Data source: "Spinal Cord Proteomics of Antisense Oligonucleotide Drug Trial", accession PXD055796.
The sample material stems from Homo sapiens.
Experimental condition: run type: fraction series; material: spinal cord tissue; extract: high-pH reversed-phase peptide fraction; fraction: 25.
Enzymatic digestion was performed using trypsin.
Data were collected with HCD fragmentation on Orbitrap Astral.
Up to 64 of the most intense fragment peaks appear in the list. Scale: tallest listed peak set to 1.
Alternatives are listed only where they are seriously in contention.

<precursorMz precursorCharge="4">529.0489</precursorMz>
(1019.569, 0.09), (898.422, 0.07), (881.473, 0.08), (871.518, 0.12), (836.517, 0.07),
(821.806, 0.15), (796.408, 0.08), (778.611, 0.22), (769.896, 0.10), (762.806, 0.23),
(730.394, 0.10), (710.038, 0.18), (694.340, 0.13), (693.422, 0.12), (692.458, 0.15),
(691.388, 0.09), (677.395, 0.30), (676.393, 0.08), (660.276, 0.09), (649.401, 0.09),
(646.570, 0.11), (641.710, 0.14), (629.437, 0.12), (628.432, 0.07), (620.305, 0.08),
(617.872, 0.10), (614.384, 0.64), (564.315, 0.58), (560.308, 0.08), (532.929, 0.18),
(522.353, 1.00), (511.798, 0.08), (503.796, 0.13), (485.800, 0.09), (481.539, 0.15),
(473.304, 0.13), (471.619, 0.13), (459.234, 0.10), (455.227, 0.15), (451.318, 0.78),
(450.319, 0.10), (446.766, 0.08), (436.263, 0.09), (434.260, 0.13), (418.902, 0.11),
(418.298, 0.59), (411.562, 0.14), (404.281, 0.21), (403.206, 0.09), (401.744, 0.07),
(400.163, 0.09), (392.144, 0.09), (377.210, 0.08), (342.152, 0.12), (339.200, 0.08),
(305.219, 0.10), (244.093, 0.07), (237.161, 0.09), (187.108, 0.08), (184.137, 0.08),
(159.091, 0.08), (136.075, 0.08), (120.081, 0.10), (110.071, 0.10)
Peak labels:
- 451.318: y1
- 522.353: y2
- 692.458: y4
- 836.517: y6
- 511.798: y7²⁺
- 404.281: b1
- 564.315: b2
- 677.395: b3
- 560.308: y8-NH3²⁺
- 649.401: a3
- 159.091: imm. W
Top candidate: [+304.2071]-VC[+57.0215]IVGSGNWGSAVAK[+304.2071] [0.99]
Formula: C81[13C]14H155N21[15N]4O26S
Mass error: +0.9 ppm
Matched intensity: 33%
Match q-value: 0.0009
Protein match: Glycerol-3-phosphate dehydrogenase 1-like protein (GPD1L, Q8N335)
Position in protein: 8-22
Residues whose order the peaks leave open: V4-N8, G10-S11, A12-V13